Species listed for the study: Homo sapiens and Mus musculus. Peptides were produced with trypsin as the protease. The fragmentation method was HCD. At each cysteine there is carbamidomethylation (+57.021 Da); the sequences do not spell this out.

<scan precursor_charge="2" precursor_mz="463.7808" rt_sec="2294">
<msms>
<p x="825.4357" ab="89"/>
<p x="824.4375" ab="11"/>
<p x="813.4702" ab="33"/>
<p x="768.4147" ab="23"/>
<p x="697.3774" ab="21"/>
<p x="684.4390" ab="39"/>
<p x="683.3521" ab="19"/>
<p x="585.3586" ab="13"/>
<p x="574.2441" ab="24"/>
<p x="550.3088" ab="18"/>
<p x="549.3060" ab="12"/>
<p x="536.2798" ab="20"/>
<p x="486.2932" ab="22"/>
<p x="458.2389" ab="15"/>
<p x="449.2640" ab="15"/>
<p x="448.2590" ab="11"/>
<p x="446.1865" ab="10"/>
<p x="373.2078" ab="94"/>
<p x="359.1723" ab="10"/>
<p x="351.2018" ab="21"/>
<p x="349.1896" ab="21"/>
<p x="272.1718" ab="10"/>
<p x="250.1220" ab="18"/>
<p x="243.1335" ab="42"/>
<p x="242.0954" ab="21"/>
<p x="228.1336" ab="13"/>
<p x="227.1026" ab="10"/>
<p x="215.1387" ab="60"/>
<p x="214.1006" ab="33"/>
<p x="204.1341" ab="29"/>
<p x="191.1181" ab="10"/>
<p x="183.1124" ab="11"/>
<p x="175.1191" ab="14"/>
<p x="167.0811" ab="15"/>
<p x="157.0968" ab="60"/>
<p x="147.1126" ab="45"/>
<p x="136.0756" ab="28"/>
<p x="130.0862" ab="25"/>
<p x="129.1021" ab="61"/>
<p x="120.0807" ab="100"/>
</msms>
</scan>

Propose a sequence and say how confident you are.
{"IEVVLPEK": 0.99}

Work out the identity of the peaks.
373.2078 -> y3, 129.1021 -> y1-H2O, 215.1387 -> a2, 147.1126 -> y1, 243.1335 -> b2, 813.4702 -> y7, 130.0862 -> y1-NH3, 486.2932 -> y4, 585.3586 -> y5

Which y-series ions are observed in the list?
y1, y3, y4, y5 and y7.

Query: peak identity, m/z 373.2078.
The signal at m/z 373.2078 is annotated y3: the last 3 residues (PEK), charge 1+.